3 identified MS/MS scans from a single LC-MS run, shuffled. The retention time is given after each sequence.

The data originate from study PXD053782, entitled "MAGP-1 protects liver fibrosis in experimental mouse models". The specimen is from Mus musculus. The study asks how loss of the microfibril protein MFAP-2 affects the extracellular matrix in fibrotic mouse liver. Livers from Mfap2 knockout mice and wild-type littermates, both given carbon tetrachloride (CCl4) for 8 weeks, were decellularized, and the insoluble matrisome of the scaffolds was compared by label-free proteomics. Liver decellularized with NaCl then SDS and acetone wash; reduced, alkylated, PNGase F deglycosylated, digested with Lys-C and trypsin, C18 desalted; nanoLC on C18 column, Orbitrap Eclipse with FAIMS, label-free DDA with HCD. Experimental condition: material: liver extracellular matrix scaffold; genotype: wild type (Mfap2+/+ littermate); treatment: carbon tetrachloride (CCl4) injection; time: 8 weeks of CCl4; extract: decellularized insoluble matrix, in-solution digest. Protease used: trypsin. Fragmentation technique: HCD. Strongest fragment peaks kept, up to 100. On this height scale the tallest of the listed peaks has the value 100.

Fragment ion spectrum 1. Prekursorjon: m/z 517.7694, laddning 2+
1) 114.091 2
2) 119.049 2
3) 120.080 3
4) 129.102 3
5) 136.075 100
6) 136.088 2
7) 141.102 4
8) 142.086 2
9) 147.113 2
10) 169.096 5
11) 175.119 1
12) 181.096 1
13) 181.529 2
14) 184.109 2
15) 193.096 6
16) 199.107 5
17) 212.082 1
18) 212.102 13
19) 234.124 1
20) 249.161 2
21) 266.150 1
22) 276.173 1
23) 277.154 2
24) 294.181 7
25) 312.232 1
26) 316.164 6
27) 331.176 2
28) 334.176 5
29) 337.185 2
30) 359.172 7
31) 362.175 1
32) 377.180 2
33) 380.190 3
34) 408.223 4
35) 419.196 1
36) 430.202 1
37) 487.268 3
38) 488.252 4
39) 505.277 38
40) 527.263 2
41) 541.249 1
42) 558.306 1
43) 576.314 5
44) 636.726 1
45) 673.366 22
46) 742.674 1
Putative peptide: (fo)-IGYPAPNFK - fairly high, 90%
Interpreted peaks:
114.091  a1
120.080  imm(F)
129.102  y1-H2O
136.075  imm(Y)
141.102  int(PA-CO)
142.086  b1
147.113  y1
169.096  int(PA)
181.096  b2-H2O
184.109  int(PN-CO)
199.107  b2
212.102  int(PN)
266.150  int(PAP)
277.154  y2-NH3
294.181  y2
334.176  a3
337.185  y6(2+)
359.172  int(PNF)
362.175  b3
380.190  int(PAPN)
408.223  y3
487.268  y4-H2O
488.252  y4-NH3
505.277  y4
527.263  int(PAPNF)
576.314  y5
673.366  y6
Elution time: 52.8 minutes

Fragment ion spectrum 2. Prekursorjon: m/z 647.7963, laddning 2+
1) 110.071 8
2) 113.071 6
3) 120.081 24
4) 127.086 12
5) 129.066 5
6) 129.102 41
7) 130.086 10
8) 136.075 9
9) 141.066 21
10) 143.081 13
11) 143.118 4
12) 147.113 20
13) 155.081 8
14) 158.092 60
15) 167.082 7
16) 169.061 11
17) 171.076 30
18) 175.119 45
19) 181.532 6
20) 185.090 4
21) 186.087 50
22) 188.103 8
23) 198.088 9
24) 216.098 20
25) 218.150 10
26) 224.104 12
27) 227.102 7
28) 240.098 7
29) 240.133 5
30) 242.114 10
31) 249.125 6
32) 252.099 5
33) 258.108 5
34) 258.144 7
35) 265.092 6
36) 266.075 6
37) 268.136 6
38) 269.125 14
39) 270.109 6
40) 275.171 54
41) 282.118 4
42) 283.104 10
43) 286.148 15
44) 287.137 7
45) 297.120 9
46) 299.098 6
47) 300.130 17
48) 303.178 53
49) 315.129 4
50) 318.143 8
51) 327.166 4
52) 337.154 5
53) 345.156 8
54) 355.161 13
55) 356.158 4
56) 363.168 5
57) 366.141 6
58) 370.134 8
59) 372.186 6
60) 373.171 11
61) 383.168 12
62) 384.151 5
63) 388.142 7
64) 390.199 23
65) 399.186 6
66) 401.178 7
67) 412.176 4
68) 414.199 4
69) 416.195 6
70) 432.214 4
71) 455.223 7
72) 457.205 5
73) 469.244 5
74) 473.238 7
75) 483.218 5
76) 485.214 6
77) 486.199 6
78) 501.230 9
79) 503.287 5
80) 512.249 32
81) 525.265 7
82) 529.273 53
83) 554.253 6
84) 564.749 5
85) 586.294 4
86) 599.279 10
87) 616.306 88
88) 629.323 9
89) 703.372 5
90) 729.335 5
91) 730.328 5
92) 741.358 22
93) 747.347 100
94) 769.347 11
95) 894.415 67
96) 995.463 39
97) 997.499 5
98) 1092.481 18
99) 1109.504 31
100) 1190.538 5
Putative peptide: NANTFMSPQ(deam)QR - fairly high, 85%; NANTFMSPQQ(deam)R - very low, 10%
The peaks do not settle the modification site.
Interpreted peaks under the best match:
120.081  imm(F)
158.092  a2
167.082  int(SP-H2O)
169.061  b2-NH3
175.119  y1
185.090  int(SP)
186.087  b2
188.103  int(NT-CO)
198.088  int(NT-H2O)
216.098  int(NT)
227.102  int(PQ(deam))
249.125  int(TF)
258.108  int(Q(deam)Q)
269.125  int(ANT-H2O)
282.118  b3-H2O
283.104  b3-NH3
286.148  y2-NH3
287.137  int(ANT)
300.130  b3
303.178  y2
345.156  int(NTF-H2O)
355.161  int(PQ(deam)Q)
363.168  int(NTF)
383.168  b4-H2O
384.151  b4-NH3
401.178  b4
512.249  y4-NH3
529.273  y4
599.279  y5-NH3
616.306  y5
729.335  y6-H2O
747.347  y6
894.415  y7
995.463  y8
1092.481  y9-NH3
1109.504  y9
Elution time: 25.4 minutes

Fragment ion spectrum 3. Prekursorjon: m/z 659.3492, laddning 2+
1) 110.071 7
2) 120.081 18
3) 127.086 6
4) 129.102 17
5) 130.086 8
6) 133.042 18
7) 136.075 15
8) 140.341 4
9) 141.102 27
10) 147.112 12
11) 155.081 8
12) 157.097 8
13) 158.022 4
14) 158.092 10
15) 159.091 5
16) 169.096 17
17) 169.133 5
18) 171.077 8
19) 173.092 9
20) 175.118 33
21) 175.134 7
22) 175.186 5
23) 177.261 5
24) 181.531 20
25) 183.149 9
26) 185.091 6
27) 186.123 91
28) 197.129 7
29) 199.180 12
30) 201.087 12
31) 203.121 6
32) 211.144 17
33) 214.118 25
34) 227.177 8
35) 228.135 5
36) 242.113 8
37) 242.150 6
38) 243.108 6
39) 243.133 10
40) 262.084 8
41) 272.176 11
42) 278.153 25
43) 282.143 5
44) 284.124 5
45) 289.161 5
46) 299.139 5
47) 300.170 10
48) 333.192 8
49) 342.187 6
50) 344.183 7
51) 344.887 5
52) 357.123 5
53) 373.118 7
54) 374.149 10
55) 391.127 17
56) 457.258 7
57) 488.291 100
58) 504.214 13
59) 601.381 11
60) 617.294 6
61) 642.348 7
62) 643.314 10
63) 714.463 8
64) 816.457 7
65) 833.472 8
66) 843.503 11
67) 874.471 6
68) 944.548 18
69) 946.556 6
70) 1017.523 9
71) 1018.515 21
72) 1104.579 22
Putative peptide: NVC(cam)TELLPIMK - high, 99%
Interpreted peaks:
129.102  y1-H2O
130.086  y1-NH3
133.042  imm(C(cam))
147.112  y1
186.123  a2
214.118  b2
278.153  y2
342.187  int(PIM)
344.183  int(TEL)
357.123  b3-NH3
373.118  int(C(cam)TE-H2O)
374.149  b3
391.127  int(C(cam)TE)
488.291  y4
504.214  int(C(cam)TEL)
601.381  y5
714.463  y6
843.503  y7
944.548  y8
1104.579  y9
Elution time: 62.8 minutes